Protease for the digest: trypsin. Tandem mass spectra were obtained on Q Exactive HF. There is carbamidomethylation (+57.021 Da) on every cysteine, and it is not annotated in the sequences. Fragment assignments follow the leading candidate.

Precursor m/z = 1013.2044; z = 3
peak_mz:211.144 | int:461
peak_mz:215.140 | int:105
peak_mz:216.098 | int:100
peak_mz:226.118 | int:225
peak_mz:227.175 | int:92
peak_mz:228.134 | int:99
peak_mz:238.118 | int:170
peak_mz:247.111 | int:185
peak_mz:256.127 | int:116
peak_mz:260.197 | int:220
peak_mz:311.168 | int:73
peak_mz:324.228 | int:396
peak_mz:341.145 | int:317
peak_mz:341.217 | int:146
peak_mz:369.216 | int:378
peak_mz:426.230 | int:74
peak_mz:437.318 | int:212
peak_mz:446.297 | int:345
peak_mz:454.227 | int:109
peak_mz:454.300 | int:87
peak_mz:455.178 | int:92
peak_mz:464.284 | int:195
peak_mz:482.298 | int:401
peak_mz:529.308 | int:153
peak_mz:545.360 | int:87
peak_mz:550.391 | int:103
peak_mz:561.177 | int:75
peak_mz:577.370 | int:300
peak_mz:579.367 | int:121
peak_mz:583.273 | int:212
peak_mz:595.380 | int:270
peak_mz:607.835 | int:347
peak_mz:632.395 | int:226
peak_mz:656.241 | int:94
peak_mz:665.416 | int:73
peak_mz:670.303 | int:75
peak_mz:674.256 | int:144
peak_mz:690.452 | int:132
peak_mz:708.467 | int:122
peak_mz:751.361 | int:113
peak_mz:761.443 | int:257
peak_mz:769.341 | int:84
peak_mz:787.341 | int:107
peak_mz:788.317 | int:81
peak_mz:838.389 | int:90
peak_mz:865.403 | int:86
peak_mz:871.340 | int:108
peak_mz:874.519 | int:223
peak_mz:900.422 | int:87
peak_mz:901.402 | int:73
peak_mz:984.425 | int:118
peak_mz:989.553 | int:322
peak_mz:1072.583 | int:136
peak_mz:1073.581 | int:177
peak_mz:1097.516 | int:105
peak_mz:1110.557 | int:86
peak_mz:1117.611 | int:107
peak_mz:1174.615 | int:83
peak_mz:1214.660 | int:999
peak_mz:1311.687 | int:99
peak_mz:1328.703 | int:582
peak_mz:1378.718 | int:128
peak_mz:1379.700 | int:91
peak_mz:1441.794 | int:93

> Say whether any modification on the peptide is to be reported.
Modifications to report: none.

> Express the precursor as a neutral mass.
3036.591 Da, where the mass equals 3 times (m/z − 1.00728).

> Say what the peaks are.
211.144: int(PL)
215.140: y4-NH3 2+
216.098: int(NT)
226.118: int(PQ)
227.175: int(LI)
228.134: a3
238.118: b3-H2O
256.127: b3
260.197: y2
324.228: int(PLI)
341.145: int(PQD)
341.217: a4
369.216: b4
446.297: y4
454.227: int(PQDI)
454.300: a5
464.284: b5-H2O
482.298: b5
545.360: y5
577.370: b6-H2O
583.273: int(PQDIE)
595.380: b6
607.835: y11 2+
632.395: y6
670.303: int(PQDIES)
690.452: b7-H2O
708.467: b7
761.443: y7
874.519: y8
989.553: y9
1117.611: y10
1214.660: y11
1311.687: y12-NH3
1328.703: y12
1441.794: y13

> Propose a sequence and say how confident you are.
GTPLILIDGSEGDLNTINPQDIESVSVLK 0.99

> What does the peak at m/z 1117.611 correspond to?
At m/z 1117.611: y10, corresponding to the last 10 residues (QDIESVSVLK), charge 1+.